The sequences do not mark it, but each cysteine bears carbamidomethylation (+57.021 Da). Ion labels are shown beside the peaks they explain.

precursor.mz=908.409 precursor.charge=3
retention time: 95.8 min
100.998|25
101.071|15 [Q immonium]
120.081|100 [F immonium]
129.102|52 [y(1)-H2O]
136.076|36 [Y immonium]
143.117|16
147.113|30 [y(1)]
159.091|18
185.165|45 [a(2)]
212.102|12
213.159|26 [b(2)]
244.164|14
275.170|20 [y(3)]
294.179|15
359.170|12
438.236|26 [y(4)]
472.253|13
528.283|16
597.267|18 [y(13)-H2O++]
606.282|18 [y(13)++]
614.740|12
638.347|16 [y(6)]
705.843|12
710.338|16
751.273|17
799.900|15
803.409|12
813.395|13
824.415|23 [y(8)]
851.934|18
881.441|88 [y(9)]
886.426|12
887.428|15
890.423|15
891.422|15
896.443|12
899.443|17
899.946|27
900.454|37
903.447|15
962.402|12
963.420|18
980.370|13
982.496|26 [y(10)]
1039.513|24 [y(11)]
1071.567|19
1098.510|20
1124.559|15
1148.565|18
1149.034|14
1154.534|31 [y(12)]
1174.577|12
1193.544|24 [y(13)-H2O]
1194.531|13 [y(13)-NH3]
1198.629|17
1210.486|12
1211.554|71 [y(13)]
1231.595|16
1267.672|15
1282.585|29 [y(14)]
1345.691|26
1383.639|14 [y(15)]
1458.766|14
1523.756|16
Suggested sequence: VIPSFMCQGGDFTAGN[+0.9840]GTGGESIYGAK with an M+1 precursor
Estimated probability: 90%
Chemical formula: C117H176N30O41S2; Theoretical neutral mass: 2721.2051 Da

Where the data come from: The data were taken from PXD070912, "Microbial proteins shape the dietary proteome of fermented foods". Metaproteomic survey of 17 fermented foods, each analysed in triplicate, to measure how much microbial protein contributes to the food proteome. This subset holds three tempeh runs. Sample conditions: material: tempeh; extract: SDS lysate, S-Trap tryptic peptides. Proteolysis: trypsin. The instrument in this experiment was Orbitrap Exploris 480; ions were fragmented by HCD.